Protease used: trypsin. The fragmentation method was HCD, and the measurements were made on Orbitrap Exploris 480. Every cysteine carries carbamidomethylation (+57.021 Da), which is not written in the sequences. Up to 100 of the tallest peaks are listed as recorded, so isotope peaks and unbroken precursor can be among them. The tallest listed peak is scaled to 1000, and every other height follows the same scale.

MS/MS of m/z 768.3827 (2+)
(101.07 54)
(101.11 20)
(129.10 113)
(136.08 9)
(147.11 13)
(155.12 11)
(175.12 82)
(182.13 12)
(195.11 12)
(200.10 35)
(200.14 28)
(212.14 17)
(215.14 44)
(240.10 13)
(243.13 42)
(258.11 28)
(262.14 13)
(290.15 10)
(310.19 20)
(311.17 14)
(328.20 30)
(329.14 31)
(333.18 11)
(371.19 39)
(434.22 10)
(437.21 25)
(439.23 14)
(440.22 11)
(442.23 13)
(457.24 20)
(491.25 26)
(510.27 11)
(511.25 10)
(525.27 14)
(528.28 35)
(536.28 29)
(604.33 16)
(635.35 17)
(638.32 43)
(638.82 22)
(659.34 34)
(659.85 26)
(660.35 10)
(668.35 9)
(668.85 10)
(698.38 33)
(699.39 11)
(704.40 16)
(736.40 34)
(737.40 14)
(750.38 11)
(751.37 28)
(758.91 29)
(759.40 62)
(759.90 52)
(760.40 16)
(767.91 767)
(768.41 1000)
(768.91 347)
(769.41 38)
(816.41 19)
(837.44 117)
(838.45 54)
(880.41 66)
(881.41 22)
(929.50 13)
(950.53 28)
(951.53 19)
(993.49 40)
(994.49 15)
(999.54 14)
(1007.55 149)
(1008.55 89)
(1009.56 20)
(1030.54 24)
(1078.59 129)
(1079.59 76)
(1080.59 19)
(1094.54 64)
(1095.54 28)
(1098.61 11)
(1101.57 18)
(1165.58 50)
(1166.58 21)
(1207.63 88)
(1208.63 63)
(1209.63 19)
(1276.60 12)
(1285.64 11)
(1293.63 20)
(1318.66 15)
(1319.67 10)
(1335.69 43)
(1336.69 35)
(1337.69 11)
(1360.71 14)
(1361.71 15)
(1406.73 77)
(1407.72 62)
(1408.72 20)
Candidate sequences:
1. LEQATIEM(+15.99)LGTADK [99%]
Mods: oxidation on M8; Chemical formula: C64H110N16O25S; Calculated mass: 1534.7549 Da; Cleavages seen: 12 of 13; Measured neutral mass: 1534.751 Da
Ion assignments: y1 147.11, y2 262.14, y3 333.18, y4 434.22, y5 491.25, y6 604.33, y7 751.37, y8 880.41, y9 993.49, y10 1094.54, y11 1165.58, y12 1293.63, b2 243.13, b3 371.19, b4 442.23, y1-H2O 129.10, y8-CH4SO 816.41, y9-CH4SO 929.50, y10-CH4SO 1030.54, y11-CH4SO 1101.57, y12-NH3 1276.60, y12-H2O^2 638.32, b5-H2O 525.27, a2 215.14, internal EQA 329.14, Q immonium 101.07, K immonium 101.11, y12-H2O^2+i 638.82, y8+i 881.41, y9+i 994.49, y10+i 1095.54, y11+i 1166.58
Probably mixed in: KAQEAGITTVVFDR [z=2] - y1 175.12, b2 200.14, y2 290.15, b3 328.20, y3 437.21, b4 457.24, b5 528.28, y4 536.28, y5 635.35, b7 698.38, y6 736.40, y7 837.44, y8 950.53, b10 999.54, y9 1007.55, y10 1078.59, b11 1098.61, y11 1207.63, y12 1335.69, b13 1360.71, y13 1406.73